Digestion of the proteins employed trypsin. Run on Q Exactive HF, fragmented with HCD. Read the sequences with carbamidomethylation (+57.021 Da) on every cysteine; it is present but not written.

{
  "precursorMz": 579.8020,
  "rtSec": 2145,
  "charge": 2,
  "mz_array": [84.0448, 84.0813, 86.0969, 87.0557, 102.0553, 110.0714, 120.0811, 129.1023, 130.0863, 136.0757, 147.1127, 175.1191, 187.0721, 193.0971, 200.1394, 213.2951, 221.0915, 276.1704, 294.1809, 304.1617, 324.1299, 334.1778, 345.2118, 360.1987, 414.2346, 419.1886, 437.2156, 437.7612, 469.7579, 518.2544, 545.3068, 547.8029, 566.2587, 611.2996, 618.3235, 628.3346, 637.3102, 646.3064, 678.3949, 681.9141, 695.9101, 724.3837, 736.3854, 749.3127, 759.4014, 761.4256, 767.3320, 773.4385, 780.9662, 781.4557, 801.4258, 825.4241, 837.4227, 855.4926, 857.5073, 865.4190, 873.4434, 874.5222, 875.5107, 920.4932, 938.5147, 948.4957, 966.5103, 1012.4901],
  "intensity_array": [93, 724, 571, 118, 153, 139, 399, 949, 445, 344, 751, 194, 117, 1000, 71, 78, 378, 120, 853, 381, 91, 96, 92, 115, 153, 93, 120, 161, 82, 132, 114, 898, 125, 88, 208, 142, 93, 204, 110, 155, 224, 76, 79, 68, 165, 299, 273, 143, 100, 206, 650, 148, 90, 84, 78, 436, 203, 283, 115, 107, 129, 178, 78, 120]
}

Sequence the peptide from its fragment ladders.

The neutral mass is 1157.589 Da for the 2+ precursor at m/z 579.8020.

y ions read from the C-terminal end; the starting point is water plus a proton (19.018):
y1 147.1127: +128.0949 = K
y2 294.1809: +147.0682 = F
y? 678.3949: +384.2140 = a gap that this step does not resolve
y? 825.4241: +147.0292 = M(+15.99)
y? 938.5147: +113.0906 = L/I
Between the last y ion and the whole peptide (MH+): 220.08 = maybe G + Y; order not shown

b series, read from the N-terminus, starting from a proton (1.007):
b2 221.0915: +220.0842 = maybe G + Y; order not shown
b3 334.1778: +113.0863 = L/I
b5 637.3102: +303.1324 = maybe M(+15.99) + R; order not shown
b6 736.3854: +99.0752 = V
b7 865.4190: +129.0336 = E
b8 1012.4901: +147.0711 = F
End of the b ladder to MH+ - H2O: 128.10 = K

b 637.3102 plus y 678.3949 differs from the neutral mass plus two protons by 156.10 = R

Reading, N- to C-terminus: [gap 220.0842]LM[+15.9949]RVEFK (unresolved stretches are given as masses). L stands for leucine or isoleucine, which have the same mass.

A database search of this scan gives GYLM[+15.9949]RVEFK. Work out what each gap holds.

- GY: calculated 220.085, observed 220.0842
Total: 1157.590 Da calculated, 1157.589 Da from the precursor.

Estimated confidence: 0.99
Identified fragments: {"147.11": "y_1", "294.18": "y_2", "678.39": "y_5", "825.42": "y_6", "938.51": "y_7", "469.76": "y_7++", "221.09": "b_2", "334.18": "b_3", "637.31": "b_5", "736.39": "b_6", "865.42": "b_7", "1012.49": "b_8", "129.10": "y_1-H2O", "130.09": "y_1-NH3", "276.17": "y_2-H2O", "761.43": "y_6-CH4SO", "920.49": "y_7-H2O", "437.76": "y_7-CH4SO++", "801.43": "b_7-CH4SO", "948.50": "b_8-CH4SO", "193.10": "a_2", "837.42": "a_7", "547.80": "prec-CH4SO++", "84.04": "E-H2O immonium", "84.08": "K-NH3 immonium", "86.10": "L/I immonium", "102.06": "E immonium", "120.08": "F immonium", "136.08": "Y immonium"}
Likely also present: HGEIESNVNLQVDER (3+), giving y_1 175.12, y_2 304.16, b_3 324.13, y_3 419.19, b_4 437.22, y_4 518.25, b_5 566.26, y_6 759.40, b_7 767.33, y_7 873.44